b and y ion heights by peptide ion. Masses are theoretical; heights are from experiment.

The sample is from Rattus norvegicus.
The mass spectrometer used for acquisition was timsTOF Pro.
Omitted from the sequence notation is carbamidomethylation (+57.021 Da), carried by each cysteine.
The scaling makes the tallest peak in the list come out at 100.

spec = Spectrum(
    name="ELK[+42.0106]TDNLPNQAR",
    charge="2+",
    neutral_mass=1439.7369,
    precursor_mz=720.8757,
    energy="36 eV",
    ions={246.1561: (48, "y(2)"), 374.2146: (57, "y(3)"), 413.2395: (81, "b(3)"), 488.2576: (19, "y(4)"), 514.2872: (48, "b(4)"), 585.3104: (100, "y(5)"), 629.3141: (28, "b(5)"), 698.3944: (48, "y(6)"), 743.3570: (12, "b(6)"), 812.4373: (25, "y(7)"), 856.4411: (44, "b(7)"), 927.4643: (52, "y(8)"), 1028.5120: (45, "y(9)"), 1067.5367: (47, "b(9)"), 1195.5953: (5, "b(10)"), 1198.6174: (6, "y(10)")}
)

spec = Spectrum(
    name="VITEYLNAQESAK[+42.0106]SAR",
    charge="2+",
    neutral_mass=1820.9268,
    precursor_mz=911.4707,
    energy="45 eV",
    ions={246.1561: (100, "y(2)"), 333.1881: (87, "y(3)"), 443.2500: (52, "b(4)"), 503.2936: (48, "y(4)"), 574.3307: (12, "y(5)"), 606.3134: (77, "b(5)"), 661.3628: (77, "y(6)"), 719.3974: (23, "b(6)"), 790.4053: (38, "y(7)"), 833.4404: (44, "b(7)"), 904.4775: (33, "b(8)"), 918.4639: (100, "y(8)"), 989.5010: (35, "y(9)"), 1103.5439: (33, "y(10)"), 1216.6281: (58, "y(11)"), 1248.6107: (55, "b(11)"), 1379.6914: (34, "y(12)")}
)

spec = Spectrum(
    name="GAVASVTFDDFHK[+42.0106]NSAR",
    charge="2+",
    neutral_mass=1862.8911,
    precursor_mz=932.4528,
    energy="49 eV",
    ions={228.1343: (7, "b(3)"), 299.1714: (45, "b(4)"), 333.1881: (42, "y(3)"), 386.2034: (60, "b(5)"), 447.2310: (76, "y(4)"), 485.2718: (86, "b(6)"), 586.3195: (31, "b(7)"), 617.3365: (42, "y(5)"), 733.3879: (40, "b(8)"), 754.3954: (100, "y(6)"), 848.4149: (17, "b(9)"), 901.4639: (37, "y(7)"), 1016.4908: (15, "y(8)"), 1110.5103: (25, "b(11)"), 1131.5177: (47, "y(9)"), 1247.5691: (24, "b(12)"), 1278.5862: (63, "y(10)"), 1379.6339: (14, "y(11)"), 1478.7023: (15, "y(12)"), 1565.7343: (13, "y(13)"), 1636.7714: (20, "y(14)")}
)

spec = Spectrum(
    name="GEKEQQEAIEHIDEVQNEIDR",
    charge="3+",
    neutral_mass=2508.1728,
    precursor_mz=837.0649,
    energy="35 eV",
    ions={403.2299: (31, "y(3)"), 640.2993: (100, "b(11)^2"), 684.3311: (95, "y(11)^2"), 696.8413: (26, "b(12)^2"), 700.3260: (85, "b(6)"), 748.8524: (44, "y(12)^2"), 754.3548: (29, "b(13)^2"), 774.3741: (38, "y(6)"), 818.8761: (57, "b(14)^2"), 829.3687: (74, "b(7)"), 840.9130: (68, "y(14)^2"), 900.4058: (78, "b(8)"), 905.4343: (56, "y(15)^2"), 1002.4850: (38, "y(8)"), 1098.0142: (78, "y(18)^2"), 1142.5323: (69, "b(10)"), 1168.0378: (80, "b(20)^2"), 1507.7023: (43, "b(13)")}
)

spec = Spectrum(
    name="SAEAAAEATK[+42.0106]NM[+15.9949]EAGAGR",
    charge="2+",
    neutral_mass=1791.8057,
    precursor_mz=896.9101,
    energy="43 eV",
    ions={288.1190: (63, "b(3)"), 303.1775: (15, "y(3)"), 359.1561: (39, "b(4)"), 360.1990: (51, "y(4)"), 430.1932: (38, "b(5)"), 431.2361: (36, "y(5)"), 501.2303: (79, "b(6)"), 560.2787: (36, "y(6)"), 630.2729: (49, "b(7)"), 701.3101: (100, "b(8)"), 707.3141: (16, "y(7)"), 802.3577: (23, "b(9)"), 821.3571: (62, "y(8)"), 972.4633: (37, "b(10)"), 991.4626: (23, "y(9)"), 1086.5062: (45, "b(11)"), 1092.5103: (22, "y(10)"), 1163.5474: (32, "y(11)"), 1292.5900: (31, "y(12)"), 1363.6271: (65, "y(13)"), 1433.6213: (8, "b(14)"), 1434.6642: (21, "y(14)")}
)

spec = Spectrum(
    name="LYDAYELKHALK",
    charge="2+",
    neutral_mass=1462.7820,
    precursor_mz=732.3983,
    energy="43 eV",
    ions={331.2340: (100, "y(3)"), 392.1816: (100, "b(3)"), 463.2187: (60, "b(4)"), 468.2929: (67, "y(4)"), 596.3879: (46, "y(5)"), 626.2820: (67, "b(5)"), 709.4719: (48, "y(6)"), 755.3246: (75, "b(6)"), 838.5145: (45, "y(7)"), 1001.5778: (52, "y(8)"), 1072.6150: (79, "y(9)"), 1187.6418: (32, "y(10)"), 1204.5997: (100, "b(10)")}
)